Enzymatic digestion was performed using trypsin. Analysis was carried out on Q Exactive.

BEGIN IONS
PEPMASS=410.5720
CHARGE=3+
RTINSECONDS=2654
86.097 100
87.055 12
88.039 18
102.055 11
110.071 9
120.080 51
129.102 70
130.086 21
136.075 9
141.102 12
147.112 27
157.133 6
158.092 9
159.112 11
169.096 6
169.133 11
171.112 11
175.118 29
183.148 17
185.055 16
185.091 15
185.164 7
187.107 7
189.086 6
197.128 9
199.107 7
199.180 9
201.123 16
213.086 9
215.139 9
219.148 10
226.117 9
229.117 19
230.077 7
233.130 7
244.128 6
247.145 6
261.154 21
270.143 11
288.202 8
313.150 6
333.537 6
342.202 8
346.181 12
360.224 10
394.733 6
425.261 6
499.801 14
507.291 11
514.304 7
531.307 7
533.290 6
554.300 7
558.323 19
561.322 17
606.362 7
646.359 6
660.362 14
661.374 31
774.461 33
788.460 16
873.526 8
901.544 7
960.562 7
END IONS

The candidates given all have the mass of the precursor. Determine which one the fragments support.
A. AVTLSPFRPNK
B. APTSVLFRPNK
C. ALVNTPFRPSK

B
Count the b and y ions that match: 5 for A, 10 for B and 1 for C.

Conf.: confident, 99%
Annotation: [(86.097, "imm L/I"), (87.055, "imm N"), (120.080, "imm F"), (129.102, "y1-H2O"), (130.086, "y1-NH3"), (141.102, "a2"), (147.112, "y1"), (169.096, "b2"), (244.128, "y2-NH3"), (261.154, "y2"), (270.143, "b3"), (360.224, "int VLF"), (514.304, "y4"), (531.307, "y9^2+"), (533.290, "b10-H2O^2+"), (661.374, "y5"), (774.461, "y6"), (873.526, "y7"), (960.562, "y8")]